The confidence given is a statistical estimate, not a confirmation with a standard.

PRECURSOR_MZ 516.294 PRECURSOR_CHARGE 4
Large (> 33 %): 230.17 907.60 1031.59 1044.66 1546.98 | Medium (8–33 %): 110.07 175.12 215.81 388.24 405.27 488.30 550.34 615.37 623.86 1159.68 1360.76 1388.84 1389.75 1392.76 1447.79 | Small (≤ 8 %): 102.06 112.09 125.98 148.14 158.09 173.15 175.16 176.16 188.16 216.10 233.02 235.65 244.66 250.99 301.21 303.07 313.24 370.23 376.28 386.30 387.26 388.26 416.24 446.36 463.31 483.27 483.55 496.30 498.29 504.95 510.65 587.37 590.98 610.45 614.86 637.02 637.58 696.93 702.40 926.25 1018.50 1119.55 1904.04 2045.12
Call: (tmt)-ASQVSNSDHK(tmt)SSK(tmt)
Probability: 0.99
PTMs: a TMT 6/10/11-plex tag on the N-terminus, a TMT 6/10/11-plex tag on K10 and a TMT 6/10/11-plex tag on K13
Formula: C78[13C]12H151N22[15N]3O29
Calculated mass: 2061.1423 Da
Matched intensity: 53%
Bond coverage: 11 of 12
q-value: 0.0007
Source protein: N-terminal kinase-like protein (SCYL1, Q96KG9)
Position in protein: 675-687
Protein's organism: Homo sapiens
Observed mass: 2061.147 Da
Assignments: 376.28 y(1) | 463.31 y(2) | 550.34 y(3) | 907.60 y(4) | 1044.66 y(5) | 1159.68 y(6) | 623.86 y(7)^2 | 416.24 y(7)^3 | 1360.76 y(8) | 1447.79 y(9) | 483.27 y(9)^3 | 301.21 b(1) | 388.24 b(2) | 615.37 b(4) | 702.40 b(5) | 1018.50 b(8) | 504.95 b(10)^3 | 614.86 y(7)-H2O^2 | 370.23 b(2)-H2O | 498.29 b(3)-H2O | 488.30 a(3) | 587.37 a(4) | 216.10 SQ internal | 110.07 imm. H | 230.17 cleaved tag

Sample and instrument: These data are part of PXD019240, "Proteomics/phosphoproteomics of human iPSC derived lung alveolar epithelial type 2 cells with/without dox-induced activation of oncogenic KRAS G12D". Species of origin: Homo sapiens. Sample details: strain: iPSC line with NKX2-1 GFP and SFTPC tdTomato reporters; material: iPSC-derived alveolar epithelial type 2 cells; genotype: doxycycline-inducible KRAS G12D in AAVS1; extract: whole proteome; tmt mix: doxycycline vs vehicle. Protease: trypsin. Spectra were acquired on Q Exactive HF-X. Multiply charged fragments may be listed at their singly charged m/z, since the data were charge-deconvoluted.